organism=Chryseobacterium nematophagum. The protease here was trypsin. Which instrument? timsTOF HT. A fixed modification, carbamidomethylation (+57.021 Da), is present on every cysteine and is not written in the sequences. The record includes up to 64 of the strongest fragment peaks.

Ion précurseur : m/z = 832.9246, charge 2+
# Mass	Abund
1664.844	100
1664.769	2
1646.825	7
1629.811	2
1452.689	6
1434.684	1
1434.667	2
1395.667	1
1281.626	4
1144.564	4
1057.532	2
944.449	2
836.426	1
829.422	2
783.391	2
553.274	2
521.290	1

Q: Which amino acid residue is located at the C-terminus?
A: That is arginine (R).

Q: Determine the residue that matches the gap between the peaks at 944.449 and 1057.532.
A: With a residue mass of 113.084, leucine or isoleucine (L/I) matches the gap of 113.083.

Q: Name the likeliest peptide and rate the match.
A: VIGNHSIN(+0.98)YLGGYTR
Est. probability: 99%

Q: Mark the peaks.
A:
| m/z | ion |
|---|---|
| 1664.844 | parent+ |
| 1452.689 | y13+ |
| 1281.626 | y11+ |
| 1144.564 | y10+ |
| 829.422 | y7+ |
| 553.274 | y5+ |
| 944.449 | y8+ |
| 1057.532 | y9+ |
| 783.391 | y14++ |
| 1434.684 | y13-H2O+ |
| 1395.667 | y12+ |
| 836.426 | b8+ |

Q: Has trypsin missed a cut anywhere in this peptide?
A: Zero missed sites.

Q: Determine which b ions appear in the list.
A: b8.